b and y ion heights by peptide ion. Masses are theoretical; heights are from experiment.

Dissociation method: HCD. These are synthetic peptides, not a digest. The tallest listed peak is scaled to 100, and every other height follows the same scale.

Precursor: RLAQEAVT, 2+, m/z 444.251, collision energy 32
120.066 | 37 = y1
219.134 | 9 = y2
235.148 | 5 = b4^2
270.192 | 3 = b2
299.669 | 9 = b5^2
335.188 | 1 = b6^2
341.230 | 9 = b3
469.288 | 24 = b4
598.331 | 94 = b5
669.368 | 100 = b6
768.436 | 23 = b7

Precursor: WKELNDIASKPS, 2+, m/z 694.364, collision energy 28
106.050 | 3 = y1
203.103 | 100 = y2
315.182 | 14 = b2
331.198 | 9 = y3
418.230 | 10 = y4
444.224 | 12 = b3
489.267 | 14 = y5
557.308 | 7 = b4
601.325 | 19 = y11^2
602.351 | 7 = y6
671.351 | 5 = b5
786.378 | 7 = b6
831.421 | 9 = y8
899.462 | 11 = b7
944.505 | 13 = y9
970.499 | 13 = b8
1057.531 | 17 = b9
1073.547 | 34 = y10
1185.626 | 32 = b10

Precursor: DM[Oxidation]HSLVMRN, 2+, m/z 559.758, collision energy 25
133.061 | 7 = y1
263.070 | 12 = b2
289.162 | 9 = y2
400.129 | 21 = b3
420.202 | 27 = y3
428.727 | 100 = y7^2
487.161 | 14 = b4
493.731 | 32 = b8^2
502.244 | 70 = y8^2
519.271 | 34 = y4
600.245 | 7 = b5
632.355 | 27 = y5
699.313 | 9 = b6
719.387 | 50 = y6
830.354 | 4 = b7
856.446 | 32 = y7

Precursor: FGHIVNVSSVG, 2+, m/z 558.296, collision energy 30
175.108 | 100 = y2
262.140 | 12 = y3
334.679 | 17 = b6^2
342.156 | 31 = b3
349.172 | 10 = y4
384.214 | 38 = b7^2
427.730 | 10 = b8^2
448.240 | 7 = y5
455.240 | 29 = b4
471.246 | 15 = b9^2
554.309 | 38 = b5
668.352 | 51 = b6
767.420 | 79 = b7
854.452 | 26 = b8
941.484 | 62 = b9

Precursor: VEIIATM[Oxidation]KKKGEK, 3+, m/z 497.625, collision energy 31
147.113 | 3 = y1
229.118 | 72 = b2
333.177 | 5 = y3
342.202 | 9 = b3
432.752 | 1 = y7^2
461.272 | 3 = y4
483.276 | 8 = y8^2
518.795 | 33 = y9^2
575.337 | 51 = y10^2
589.367 | 2 = y5
631.879 | 100 = y11^2
696.400 | 37 = y12^2
717.462 | 2 = y6
965.545 | 2 = y8
1036.582 | 4 = y9

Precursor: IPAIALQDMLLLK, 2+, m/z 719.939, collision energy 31
147.113 | 16 = y1
211.144 | 28 = b2
260.197 | 20 = y2
282.181 | 80 = b3
373.281 | 12 = y3
395.265 | 17 = b4
466.302 | 26 = b5
486.365 | 6 = y4
487.291 | 2 = y8^2
617.405 | 13 = y5
663.397 | 100 = y12^2
707.445 | 2 = b7
732.432 | 16 = y6
822.472 | 6 = b8
860.491 | 30 = y7
953.512 | 13 = b9
973.575 | 45 = y8
1044.612 | 80 = y9
1066.597 | 15 = b10
1157.696 | 30 = y10
1179.681 | 5 = b11
1228.733 | 33 = y11
1325.786 | 11 = y12